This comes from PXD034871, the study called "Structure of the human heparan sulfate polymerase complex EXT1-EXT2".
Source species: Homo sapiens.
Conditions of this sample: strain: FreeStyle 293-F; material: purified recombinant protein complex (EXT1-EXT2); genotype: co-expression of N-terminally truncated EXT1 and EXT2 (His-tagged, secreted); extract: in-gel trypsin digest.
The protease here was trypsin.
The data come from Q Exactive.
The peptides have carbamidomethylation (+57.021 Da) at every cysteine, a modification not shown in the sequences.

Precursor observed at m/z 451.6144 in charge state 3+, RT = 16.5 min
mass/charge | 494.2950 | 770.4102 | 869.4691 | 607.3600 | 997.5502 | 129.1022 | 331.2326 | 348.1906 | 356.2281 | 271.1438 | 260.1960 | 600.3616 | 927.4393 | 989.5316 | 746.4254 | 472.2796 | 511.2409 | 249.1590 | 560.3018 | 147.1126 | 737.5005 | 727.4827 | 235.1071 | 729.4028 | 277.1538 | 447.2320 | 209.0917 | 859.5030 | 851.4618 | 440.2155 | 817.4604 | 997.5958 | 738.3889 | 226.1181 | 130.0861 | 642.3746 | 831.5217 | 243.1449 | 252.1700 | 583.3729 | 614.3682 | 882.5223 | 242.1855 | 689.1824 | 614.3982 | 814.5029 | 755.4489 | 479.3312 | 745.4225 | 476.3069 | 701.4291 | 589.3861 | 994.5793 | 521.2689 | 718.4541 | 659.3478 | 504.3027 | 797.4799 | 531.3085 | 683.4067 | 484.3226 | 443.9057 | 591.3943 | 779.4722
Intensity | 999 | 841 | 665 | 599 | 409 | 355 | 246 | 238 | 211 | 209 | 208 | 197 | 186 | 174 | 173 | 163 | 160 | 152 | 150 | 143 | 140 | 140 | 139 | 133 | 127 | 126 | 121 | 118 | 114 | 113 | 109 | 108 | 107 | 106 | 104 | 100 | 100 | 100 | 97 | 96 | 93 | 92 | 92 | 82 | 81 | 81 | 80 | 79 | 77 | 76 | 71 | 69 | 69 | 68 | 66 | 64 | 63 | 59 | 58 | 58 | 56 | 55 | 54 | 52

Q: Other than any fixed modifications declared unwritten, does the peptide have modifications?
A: Nope.

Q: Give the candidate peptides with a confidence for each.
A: NKIKVYIYALK (almost certain)

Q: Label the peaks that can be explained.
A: y1-18 129.1022 | y1-17 130.0861 | y1 147.1126 | b2-17 226.1181 | y2-18 242.1855 | b2 243.1449 | y2 260.1960 | y3 331.2326 | internal IYA 348.1906 | b3 356.2281 | internal YIY 440.2155 | b4 484.3226 | y4 494.2950 | y8 997.5958